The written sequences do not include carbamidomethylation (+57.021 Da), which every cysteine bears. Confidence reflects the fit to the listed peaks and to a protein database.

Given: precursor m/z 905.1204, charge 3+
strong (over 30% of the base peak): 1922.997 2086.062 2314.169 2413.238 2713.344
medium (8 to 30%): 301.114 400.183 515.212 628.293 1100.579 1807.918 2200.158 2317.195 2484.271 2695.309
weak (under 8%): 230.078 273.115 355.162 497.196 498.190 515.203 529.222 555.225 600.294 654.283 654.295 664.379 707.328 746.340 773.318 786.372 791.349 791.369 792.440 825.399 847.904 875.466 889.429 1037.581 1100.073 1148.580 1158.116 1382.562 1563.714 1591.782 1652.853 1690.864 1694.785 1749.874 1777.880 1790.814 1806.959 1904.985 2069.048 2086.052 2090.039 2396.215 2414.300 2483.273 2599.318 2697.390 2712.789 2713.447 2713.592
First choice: NDAVDIYPSQVKDMMTISSKETLK
Certainty: 90%
Modifications: none
Error: +1.6 ppm
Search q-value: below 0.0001
Order not fixed by the main ion series: P8-I17, S18-K24
Labelled peaks:
- 230.08: b2
- 273.12: a3
- 301.11: b3
- 400.18: b4
- 497.20: b5-H2O
- 498.19: b5-NH3
- 515.21: b5
- 600.29: a6
- 628.29: b6
- 791.35: b7
- 792.44: y7
- 1100.07: y19++
- 1100.58: y19++ isotope
- 1148.58: y20-H2O++
- 1790.81: b16-H2O
- 1807.92: y16-H2O
- 1904.99: y17-H2O
- 1923.00: y17
- 2069.05: y18-NH3
- 2086.05: y18
- 2314.17: y20
- 2396.22: y21-NH3
- 2413.24: y21
- 2484.27: y22
- 2599.32: y23
- 2713.34: p

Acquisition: Taxon: Chryseobacterium nematophagum. Proteins were digested with trypsin. MS used: timsTOF HT.